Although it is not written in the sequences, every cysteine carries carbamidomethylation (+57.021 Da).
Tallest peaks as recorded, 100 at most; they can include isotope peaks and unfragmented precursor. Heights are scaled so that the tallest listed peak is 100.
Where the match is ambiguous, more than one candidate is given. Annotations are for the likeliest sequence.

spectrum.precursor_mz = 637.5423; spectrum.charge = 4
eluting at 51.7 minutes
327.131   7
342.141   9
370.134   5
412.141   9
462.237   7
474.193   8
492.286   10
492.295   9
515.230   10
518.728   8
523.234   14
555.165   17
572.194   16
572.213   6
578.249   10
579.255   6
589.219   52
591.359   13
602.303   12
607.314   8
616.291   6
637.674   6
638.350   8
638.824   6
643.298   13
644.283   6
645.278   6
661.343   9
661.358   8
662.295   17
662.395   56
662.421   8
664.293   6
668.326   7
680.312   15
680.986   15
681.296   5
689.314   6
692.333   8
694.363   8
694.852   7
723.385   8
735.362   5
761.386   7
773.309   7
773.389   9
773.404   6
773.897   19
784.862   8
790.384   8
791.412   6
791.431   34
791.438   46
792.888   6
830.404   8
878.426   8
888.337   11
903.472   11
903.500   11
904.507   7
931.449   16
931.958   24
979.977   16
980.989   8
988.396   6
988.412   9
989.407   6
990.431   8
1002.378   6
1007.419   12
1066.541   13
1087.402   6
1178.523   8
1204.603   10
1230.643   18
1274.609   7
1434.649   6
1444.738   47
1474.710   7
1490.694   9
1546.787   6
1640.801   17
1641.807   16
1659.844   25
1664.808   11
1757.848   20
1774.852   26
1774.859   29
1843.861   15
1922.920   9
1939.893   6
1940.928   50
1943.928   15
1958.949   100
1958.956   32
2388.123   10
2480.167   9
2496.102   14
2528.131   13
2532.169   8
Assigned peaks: 661.343 -> y5, 790.384 -> y6, 903.472 -> y7, 1066.541 -> y8, 602.303 -> y9++, 694.363 -> y11++, 1444.738 -> y12, 773.404 -> y13++, 1659.844 -> y14, 830.404 -> y14++, 1774.859 -> y15, 931.449 -> y16++, 1958.949 -> y17, 979.977 -> y17++, 474.193 -> b5, 589.219 -> b6, 773.309 -> b8, 888.337 -> b9, 1002.378 -> b10, 1757.848 -> y15-NH3, 1843.861 -> y16-H2O, 1940.928 -> y17-H2O, 342.141 -> b4-H2O, 572.194 -> b6-NH3, 327.131 -> internal NDP, 931.958 -> y16++ isotope
What it could be:
1. TGSNNDPSDNTGLAHYLEHMVFK | 99%
Elemental formula: C109H163N31O38S
Calculated mass: 2546.1496 Da
Precursor error: -3.7 ppm
Bond coverage: 13 of 22
Measured neutral mass: 2546.140 Da
Order taken from the database: T1-N5, L13-A14, H19-K23
Probable second peptide in the scan: WYQTTPDNLEAVMTLK (3+, m/z 637.32): 492.286 -> y4, 579.255 -> b4, 662.395 -> y6, 791.431 -> y7, 1230.643 -> y11

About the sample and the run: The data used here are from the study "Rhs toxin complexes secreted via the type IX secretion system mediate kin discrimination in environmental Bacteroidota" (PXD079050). The sample material stems from Chryseobacterium nematophagum. Conditions of this sample: material: culture supernatant (secreted proteins); time: overnight culture; extract: TCA precipitation. Digestion: trypsin. The instrument used was timsTOF HT.